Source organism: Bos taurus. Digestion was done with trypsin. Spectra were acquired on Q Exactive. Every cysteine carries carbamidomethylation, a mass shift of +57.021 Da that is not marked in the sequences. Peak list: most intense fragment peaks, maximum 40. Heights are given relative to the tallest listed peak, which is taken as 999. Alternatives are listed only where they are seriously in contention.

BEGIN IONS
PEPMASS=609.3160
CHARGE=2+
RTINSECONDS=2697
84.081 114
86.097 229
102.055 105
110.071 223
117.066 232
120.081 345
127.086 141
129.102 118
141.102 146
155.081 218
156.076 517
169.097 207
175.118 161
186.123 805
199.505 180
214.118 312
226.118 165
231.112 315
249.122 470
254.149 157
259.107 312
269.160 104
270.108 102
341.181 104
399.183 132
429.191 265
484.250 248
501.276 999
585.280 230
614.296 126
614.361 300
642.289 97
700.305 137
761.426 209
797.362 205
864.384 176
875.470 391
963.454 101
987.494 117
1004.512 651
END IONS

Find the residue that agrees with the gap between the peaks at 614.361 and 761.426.
The spacing of 147.065 matches phenylalanine (F), whose residue mass is 147.068.

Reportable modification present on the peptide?
The answer is no.

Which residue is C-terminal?
Arginine [R].

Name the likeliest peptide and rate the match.
NVENFIPQTR [0.99]

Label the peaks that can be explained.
{"imm(L/I)": 86.097, "imm(E)": 102.055, "imm(F)": 120.081, "y1": 175.118, "a2": 186.123, "b2": 214.118, "PQ internal": 226.118, "y4-NH3": 484.250, "y4": 501.276, "y5": 614.361, "y6": 761.426, "y7": 875.470, "y8-NH3": 987.494, "y8": 1004.512}

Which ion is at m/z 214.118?
That's b2 at m/z 214.118, in other words the first 2 residues (NV), charge 1+.

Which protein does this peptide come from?
Complement component C8 beta chain (C8B, F1N102), residues 215 to 224.